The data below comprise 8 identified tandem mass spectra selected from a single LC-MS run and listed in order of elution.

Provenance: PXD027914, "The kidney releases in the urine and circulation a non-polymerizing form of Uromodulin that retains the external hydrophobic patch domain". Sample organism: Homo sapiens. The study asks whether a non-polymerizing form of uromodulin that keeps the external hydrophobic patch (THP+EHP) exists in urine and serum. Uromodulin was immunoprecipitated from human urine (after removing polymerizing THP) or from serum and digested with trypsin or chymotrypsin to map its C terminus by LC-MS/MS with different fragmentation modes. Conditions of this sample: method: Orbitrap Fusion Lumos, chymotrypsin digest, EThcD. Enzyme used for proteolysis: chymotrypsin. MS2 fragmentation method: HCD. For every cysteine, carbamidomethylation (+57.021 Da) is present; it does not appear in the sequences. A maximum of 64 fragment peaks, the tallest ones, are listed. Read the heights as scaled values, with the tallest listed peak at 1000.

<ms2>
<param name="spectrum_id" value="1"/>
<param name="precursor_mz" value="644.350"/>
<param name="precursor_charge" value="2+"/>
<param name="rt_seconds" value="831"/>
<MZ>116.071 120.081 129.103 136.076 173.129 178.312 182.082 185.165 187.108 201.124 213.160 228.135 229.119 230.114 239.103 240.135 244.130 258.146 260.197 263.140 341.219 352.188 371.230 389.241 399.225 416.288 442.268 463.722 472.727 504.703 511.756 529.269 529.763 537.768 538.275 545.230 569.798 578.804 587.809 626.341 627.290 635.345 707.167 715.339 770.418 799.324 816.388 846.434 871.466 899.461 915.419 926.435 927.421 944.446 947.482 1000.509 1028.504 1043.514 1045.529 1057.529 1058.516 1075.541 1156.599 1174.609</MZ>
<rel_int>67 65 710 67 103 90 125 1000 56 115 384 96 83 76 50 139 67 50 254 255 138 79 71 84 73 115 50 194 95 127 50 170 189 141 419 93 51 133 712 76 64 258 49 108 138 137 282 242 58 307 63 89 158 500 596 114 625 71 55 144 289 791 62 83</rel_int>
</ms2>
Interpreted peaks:
* 185.165 = a2+
* 213.160 = b2+
* 228.135 = VQ internal
* 230.114 = QT internal
* 240.135 = EK-H2O internal
* 258.146 = EK internal
* 260.197 = y2+
* 341.219 = b3+
* 371.230 = y3-H2O+
* 389.241 = y3+
* 442.268 = b4+
* 529.269 = y9-H2O++
* 529.763 = y9-NH3++
* 538.275 = y9++
* 569.798 = b10-H2O++
* 578.804 = b10++
* 587.809 = y10++
* 635.345 = precursor-H2O++
* 770.418 = b7+
* 846.434 = y7+
* 871.466 = a8+
* 899.461 = b8+
* 947.482 = y8+
* 1000.509 = a9+
* 1028.504 = b9+
* 1057.529 = y9-H2O+
* 1058.516 = y9-NH3+
* 1075.541 = y9+
* 1156.599 = b10+
* 1174.609 = y10+
Interpretation: LVQTGRDEEKL
P(correct): 99%
Share of listed intensity explained: 63%; Bonds covered: 8 of 10; Protein: Cytoplasmic aconitate hydratase (ACO1, P21399); Species: Homo sapiens; Neutral mass: 1286.685 Da

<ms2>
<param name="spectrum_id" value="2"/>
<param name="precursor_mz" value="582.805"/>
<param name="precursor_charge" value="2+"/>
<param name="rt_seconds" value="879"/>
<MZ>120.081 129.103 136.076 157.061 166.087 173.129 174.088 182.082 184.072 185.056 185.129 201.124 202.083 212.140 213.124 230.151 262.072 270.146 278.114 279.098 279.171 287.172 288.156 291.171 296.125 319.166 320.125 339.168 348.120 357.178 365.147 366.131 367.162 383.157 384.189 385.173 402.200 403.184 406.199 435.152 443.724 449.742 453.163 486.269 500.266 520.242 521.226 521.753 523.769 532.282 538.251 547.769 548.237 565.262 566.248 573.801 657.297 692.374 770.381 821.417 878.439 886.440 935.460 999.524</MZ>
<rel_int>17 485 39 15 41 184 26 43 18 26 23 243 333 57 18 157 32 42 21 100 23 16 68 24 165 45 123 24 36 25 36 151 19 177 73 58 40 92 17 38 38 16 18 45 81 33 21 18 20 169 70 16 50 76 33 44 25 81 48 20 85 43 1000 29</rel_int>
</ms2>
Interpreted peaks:
* 120.081 = immonium F
* 166.087 = y1+
* 212.140 = b2-H2O+
* 213.124 = b2-NH3+
* 230.151 = b2+
* 270.146 = b3-NH3+
* 279.171 = y2+
* 287.172 = b3+
* 443.724 = b9++
* 500.266 = b10++
* 523.769 = y10-NH3++
* 532.282 = y10++
* 573.801 = precursor-H2O++
* 692.374 = y6+
* 821.417 = y7+
* 878.439 = y8+
* 886.440 = b9+
* 935.460 = y9+
* 999.524 = b10+
Interpretation: TKGGEARGELF
P(correct): 99%
Share of listed intensity explained: 38%; Bonds covered: 7 of 10; Protein: Lysosomal alpha-glucosidase (GAA, P10253); Species: Homo sapiens; Neutral mass: 1163.595 Da

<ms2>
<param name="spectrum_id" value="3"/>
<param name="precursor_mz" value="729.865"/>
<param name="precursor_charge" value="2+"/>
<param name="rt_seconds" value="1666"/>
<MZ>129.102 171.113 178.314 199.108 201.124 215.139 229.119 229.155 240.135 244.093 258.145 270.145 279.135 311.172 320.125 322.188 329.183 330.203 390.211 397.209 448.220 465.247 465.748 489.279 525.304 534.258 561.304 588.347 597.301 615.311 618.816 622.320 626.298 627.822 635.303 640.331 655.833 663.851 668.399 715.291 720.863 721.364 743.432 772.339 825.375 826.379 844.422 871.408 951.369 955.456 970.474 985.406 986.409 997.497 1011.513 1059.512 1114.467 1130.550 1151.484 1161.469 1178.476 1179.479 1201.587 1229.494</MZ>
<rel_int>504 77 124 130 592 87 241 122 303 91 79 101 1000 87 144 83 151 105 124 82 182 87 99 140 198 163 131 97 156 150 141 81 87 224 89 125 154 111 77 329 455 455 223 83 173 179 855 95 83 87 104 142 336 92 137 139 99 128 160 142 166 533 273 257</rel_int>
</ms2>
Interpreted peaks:
* 240.135 = b2-H2O+
* 258.145 = b2+
* 311.172 = b3-H2O+
* 320.125 = y2+
* 329.183 = b3+
* 397.209 = PGEL internal
* 448.220 = y3+
* 525.304 = PGELK internal
* 561.304 = y4+
* 597.301 = b6-H2O+
* 615.311 = b6+
* 618.816 = b12-H2O++
* 627.822 = b12++
* 640.331 = PGELKD internal
* 720.863 = precursor-H2O++
* 721.364 = precursor-H2O++ M+1
* 844.422 = y7+
* 955.456 = y8-NH3+
* 1011.513 = b10+
* 1059.512 = y9+
* 1130.550 = y10+
* 1201.587 = y11+
Interpretation: EKAASQPGELKDW
P(correct): 99%
Share of listed intensity explained: 38%; Bonds covered: 8 of 12; Protein: Carboxypeptidase E (CPE, P16870); Species: Homo sapiens; Neutral mass: 1457.715 Da

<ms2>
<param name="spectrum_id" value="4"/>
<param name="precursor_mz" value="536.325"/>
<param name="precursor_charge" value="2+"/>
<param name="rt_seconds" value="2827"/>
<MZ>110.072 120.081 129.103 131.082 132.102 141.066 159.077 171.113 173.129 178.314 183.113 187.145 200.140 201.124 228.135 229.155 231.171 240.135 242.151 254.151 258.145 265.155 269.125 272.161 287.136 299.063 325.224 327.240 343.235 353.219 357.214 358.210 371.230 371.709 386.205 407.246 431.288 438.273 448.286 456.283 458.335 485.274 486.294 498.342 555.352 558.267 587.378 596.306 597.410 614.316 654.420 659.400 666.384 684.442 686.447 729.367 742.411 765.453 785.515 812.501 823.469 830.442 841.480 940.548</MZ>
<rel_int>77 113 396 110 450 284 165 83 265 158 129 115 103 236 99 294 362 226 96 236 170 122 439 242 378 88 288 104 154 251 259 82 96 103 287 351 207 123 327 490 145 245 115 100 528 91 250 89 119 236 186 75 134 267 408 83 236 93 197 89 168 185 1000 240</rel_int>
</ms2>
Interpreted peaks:
* 131.082 = a2+
* 132.102 = y1+
* 141.066 = b2-H2O+
* 159.077 = b2+
* 200.140 = QV-CO internal
* 228.135 = QV internal
* 231.171 = y2+
* 240.135 = EK-H2O internal
* 258.145 = EK internal
* 269.125 = b3-H2O+
* 287.136 = b3+
* 327.240 = KVV internal
* 357.214 = VEK internal
* 358.210 = a4+
* 371.709 = b7++
* 386.205 = b4+
* 448.286 = y8-H2O++
* 456.283 = VVEK internal
* 458.335 = y4+
* 485.274 = b5+
* 587.378 = y5+
* 596.306 = b6-H2O+
* 614.316 = b6+
* 686.447 = y6+
* 742.411 = b7+
* 785.515 = y7+
* 823.469 = b8-H2O+
* 841.480 = b8+
* 940.548 = b9+
Interpretation: GTQVVEKVVL
P(correct): 99%
Share of listed intensity explained: 55%; Bonds covered: 8 of 9; Protein: Complement C3 (C3, P01024); Species: Homo sapiens; Neutral mass: 1070.635 Da

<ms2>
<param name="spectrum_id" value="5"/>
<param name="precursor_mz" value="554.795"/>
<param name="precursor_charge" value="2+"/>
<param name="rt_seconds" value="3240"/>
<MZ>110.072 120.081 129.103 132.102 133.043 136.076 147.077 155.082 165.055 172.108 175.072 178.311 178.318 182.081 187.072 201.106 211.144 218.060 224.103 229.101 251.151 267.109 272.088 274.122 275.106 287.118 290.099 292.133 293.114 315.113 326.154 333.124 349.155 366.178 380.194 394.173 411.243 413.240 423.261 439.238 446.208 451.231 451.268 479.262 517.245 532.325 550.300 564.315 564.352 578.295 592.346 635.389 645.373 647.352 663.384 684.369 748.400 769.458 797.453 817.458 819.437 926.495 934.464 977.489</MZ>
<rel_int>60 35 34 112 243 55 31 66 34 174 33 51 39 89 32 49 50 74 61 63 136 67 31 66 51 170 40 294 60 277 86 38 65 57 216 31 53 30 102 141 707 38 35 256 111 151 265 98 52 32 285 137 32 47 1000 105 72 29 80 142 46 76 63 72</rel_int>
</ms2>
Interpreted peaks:
* 110.072 = immonium H
* 132.102 = y1+
* 133.043 = immonium C(cam)
* 155.082 = PG internal
* 218.060 = GC internal
* 251.151 = b2+
* 267.109 = HE internal
* 274.122 = y2-H2O+
* 292.133 = y2+
* 315.113 = PGC internal
* 349.155 = y3+
* 366.178 = HEV internal
* 380.194 = b3+
* 413.240 = EVLA internal
* 446.208 = y4+
* 451.268 = a4+
* 479.262 = b4+
* 517.245 = y5+
* 564.352 = a5+
* 592.346 = b5+
* 635.389 = a6+
* 645.373 = b6-H2O+
* 663.384 = b6+
* 817.458 = b8+
* 977.489 = b9+
Interpretation: IHEVLAPGCL
P(correct): 99%
Share of listed intensity explained: 63%; Bonds covered: 8 of 9; Protein: Glutathione S-transferase P (GSTP1, P09211); Species: Homo sapiens; Neutral mass: 1107.575 Da

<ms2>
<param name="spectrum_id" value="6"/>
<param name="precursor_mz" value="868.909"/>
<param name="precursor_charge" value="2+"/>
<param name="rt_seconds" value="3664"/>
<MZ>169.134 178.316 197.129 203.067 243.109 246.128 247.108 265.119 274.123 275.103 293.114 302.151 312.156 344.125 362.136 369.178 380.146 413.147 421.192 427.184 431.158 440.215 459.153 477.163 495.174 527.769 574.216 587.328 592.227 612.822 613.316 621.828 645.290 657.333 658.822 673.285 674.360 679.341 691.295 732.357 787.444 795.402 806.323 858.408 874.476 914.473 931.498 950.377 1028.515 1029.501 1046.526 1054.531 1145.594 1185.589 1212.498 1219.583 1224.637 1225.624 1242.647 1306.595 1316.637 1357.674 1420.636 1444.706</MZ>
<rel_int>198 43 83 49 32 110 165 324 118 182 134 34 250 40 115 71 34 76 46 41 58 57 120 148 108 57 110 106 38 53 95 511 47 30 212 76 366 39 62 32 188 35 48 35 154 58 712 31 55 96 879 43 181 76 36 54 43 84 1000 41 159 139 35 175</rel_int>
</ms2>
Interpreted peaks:
* 169.134 = PV-CO internal
* 197.129 = PV internal
* 203.067 = SD internal
* 243.109 = NQ internal
* 265.119 = a2+
* 275.103 = b2-H2O+
* 293.114 = b2+
* 312.156 = DPV internal
* 362.136 = b3-H2O+
* 369.178 = PVDG internal
* 380.146 = b3+
* 427.184 = DPVD internal
* 477.163 = b4-H2O+
* 495.174 = b4+
* 574.216 = b5-H2O+
* 587.328 = y5+
* 592.227 = b5+
* 612.822 = y12-H2O++
* 613.316 = y12-NH3++
* 621.828 = y12++
* 645.290 = b12-NH3++
* 657.333 = y6-NH3+
* 673.285 = b6-H2O+
* 674.360 = y6+
* 679.341 = y13++
* 691.295 = b6+
* 787.444 = y7+
* 806.323 = b7+
* 874.476 = y8+
* 914.473 = y9-NH3+
* 931.498 = y9+
* 950.377 = b9+
* 1028.515 = y10-H2O+
* 1029.501 = y10-NH3+
* 1046.526 = y10+
* 1145.594 = y11+
* 1224.637 = y12-H2O+
* 1225.624 = y12-NH3+
* 1242.647 = y12+
* 1306.595 = b12+
* 1357.674 = y13+
* 1420.636 = b13+
* 1444.706 = y14+
Interpretation: EYSDPVDGSISRNQGL
P(correct): 99%
Share of listed intensity explained: 82%; Bonds covered: 12 of 15; Protein: Phosphoglucomutase-1 (PGM1, P36871); Species: Homo sapiens; Neutral mass: 1735.803 Da

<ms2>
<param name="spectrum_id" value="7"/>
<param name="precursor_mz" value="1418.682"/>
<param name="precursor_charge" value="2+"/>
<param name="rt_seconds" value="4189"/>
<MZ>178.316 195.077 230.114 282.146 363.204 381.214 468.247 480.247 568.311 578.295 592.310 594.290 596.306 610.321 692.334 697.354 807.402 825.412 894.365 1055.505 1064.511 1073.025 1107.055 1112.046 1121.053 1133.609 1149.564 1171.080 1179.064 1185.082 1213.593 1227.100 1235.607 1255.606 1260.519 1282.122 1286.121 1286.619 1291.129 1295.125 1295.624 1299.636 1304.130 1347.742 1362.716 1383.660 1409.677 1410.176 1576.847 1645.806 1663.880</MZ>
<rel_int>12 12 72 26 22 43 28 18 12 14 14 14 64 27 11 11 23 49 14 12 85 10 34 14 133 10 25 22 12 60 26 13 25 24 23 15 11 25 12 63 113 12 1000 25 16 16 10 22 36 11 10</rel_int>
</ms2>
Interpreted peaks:
* 230.114 = b2+
* 282.146 = PPS internal
* 381.214 = PPSV internal
* 468.247 = PPSVS internal
* 480.247 = y5+
* 592.310 = b6-H2O+
* 594.290 = y6+
* 610.321 = b6+
* 697.354 = b7+
* 807.402 = b9-H2O+
* 825.412 = b9+
* 1179.064 = b24++
* 1227.100 = b25-NH3++
* 1235.607 = b25++
* 1255.606 = y26++
* 1260.519 = y13+
* 1291.129 = b27-NH3++
* 1295.125 = y27-H2O++
* 1295.624 = y27-NH3++
* 1299.636 = b27++
* 1304.130 = y27++
* 1362.716 = b14+
* 1409.677 = precursor-H2O++
* 1410.176 = precursor-NH3++
* 1576.847 = b16+
* 1663.880 = b17+
Interpretation: TQPPSVSGAPGQRVTISCTGSSSNIGAGY
P(correct): 90%
Share of listed intensity explained: 71%; Bonds covered: 12 of 28; Neutral mass: 2835.349 Da

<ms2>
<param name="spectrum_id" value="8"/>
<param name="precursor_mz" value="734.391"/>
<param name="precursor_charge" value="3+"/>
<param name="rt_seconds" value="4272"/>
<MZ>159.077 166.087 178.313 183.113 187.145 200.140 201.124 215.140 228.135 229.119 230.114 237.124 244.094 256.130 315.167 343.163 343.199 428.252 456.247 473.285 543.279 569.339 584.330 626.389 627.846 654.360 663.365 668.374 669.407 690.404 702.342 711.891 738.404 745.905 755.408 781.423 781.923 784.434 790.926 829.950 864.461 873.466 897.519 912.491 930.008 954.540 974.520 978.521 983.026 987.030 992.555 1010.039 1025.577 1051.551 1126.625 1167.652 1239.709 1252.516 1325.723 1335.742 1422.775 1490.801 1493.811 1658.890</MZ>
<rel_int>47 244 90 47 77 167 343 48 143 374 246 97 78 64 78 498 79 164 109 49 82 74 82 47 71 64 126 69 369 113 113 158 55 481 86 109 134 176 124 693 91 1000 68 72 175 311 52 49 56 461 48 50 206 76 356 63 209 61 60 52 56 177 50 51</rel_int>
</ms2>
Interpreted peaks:
* 159.077 = SA internal
* 166.087 = y1+
* 200.140 = NI-CO internal
* 201.124 = a2+
* 228.135 = NI internal
* 229.119 = b2+
* 237.124 = y2+
* 244.094 = EN internal
* 256.130 = SPA internal
* 315.167 = a3+
* 343.163 = b3+
* 343.199 = AISA internal
* 428.252 = a4+
* 456.247 = b4+
* 543.279 = b5+
* 745.905 = y15++
* 781.423 = y16++
* 781.923 = y16++ M+1
* 829.950 = y17++
* 864.461 = y18-H2O++
* 873.466 = y18++
* 930.008 = y19++
* 974.520 = b20-NH3++
* 978.521 = y20-NH3++
* 983.026 = b20++
* 987.030 = y20++
* 992.555 = y10+
* 1010.039 = b21-NH3++
* 1051.551 = y21++
* 1490.801 = y15+
* 1658.890 = y17+
Interpretation: VENISPAPGSEKSRAGIAISAF
P(correct): 90%
Share of listed intensity explained: 62%; Bonds covered: 10 of 21; Protein: FRAS1-related extracellular matrix protein 2 (FREM2, Q5SZK8); Species: Homo sapiens; Neutral mass: 2200.151 Da